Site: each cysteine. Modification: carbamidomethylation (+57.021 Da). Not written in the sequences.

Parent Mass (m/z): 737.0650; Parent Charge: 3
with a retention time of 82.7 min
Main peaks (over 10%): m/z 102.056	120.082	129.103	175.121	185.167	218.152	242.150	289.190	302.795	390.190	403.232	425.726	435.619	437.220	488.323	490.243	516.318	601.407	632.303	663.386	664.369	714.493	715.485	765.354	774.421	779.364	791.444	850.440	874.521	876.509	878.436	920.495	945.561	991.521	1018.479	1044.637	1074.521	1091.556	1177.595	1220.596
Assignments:
175.121  y1
488.323  y4
601.407  y5
714.493  y6
874.521  y7
945.561  y8
1044.637  y9
242.150  b2
632.303  b5
1018.479  b9
102.056  E immonium
120.082  F immonium
Best candidate: LQFQDVTGEFVACLLSLLR, confident
Calculated mass: 2208.1613 Da; Matched intensity: 35%; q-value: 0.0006; Observed mass: 2208.173 Da; Order not fixed by the main ion series: L1-Q2, F3-D5, V6-E9, S16-L18

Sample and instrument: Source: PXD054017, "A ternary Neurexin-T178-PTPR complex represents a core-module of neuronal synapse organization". The study covers Mus musculus and Rattus norvegicus. Enzyme: trypsin. Ions fragmented via HCD.